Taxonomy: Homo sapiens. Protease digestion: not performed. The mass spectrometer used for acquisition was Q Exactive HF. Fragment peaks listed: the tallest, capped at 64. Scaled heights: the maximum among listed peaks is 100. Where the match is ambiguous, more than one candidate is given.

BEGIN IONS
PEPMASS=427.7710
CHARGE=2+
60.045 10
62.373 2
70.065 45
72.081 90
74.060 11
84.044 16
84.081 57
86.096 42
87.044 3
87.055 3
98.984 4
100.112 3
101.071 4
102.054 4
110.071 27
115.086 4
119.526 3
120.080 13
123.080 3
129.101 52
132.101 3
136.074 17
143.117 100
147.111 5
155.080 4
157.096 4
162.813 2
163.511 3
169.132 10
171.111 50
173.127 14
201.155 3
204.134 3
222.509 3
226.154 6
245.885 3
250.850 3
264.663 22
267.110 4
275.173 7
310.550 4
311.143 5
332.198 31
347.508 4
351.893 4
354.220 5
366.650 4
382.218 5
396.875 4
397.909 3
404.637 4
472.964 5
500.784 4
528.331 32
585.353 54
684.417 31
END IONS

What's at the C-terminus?
K (lysine).

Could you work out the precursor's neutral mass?
Result 853.527 Da; calc: (m/z − 1.00728) × 2.

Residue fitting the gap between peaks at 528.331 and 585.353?
It works out to 57.022, which fits glycine (G) (residue mass 57.021).

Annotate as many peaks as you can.
- 147.111: y1 +K
- 204.134: y2 +G
- 275.173: y3 +A
- 332.198: y4 +G
- 528.331: y6 +PV
- 264.663: y6++
- 585.353: y7 +G
- 684.417: y8 +V
- 171.111: b2 +AV
- 129.101: y1-H2O
- 143.117: a2
- 155.080: int(GP)
- 157.096: int(VG)
- 382.218: int(PVGAG)
- 70.065: imm. P
- 72.081: imm. V
- 84.081: imm. K-NH3

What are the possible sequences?
AVVGPVGAGK
Reliability: 99%

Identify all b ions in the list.
b2.

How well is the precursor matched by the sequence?
Theoretical m/z 427.7584; mass error +29.6 ppm.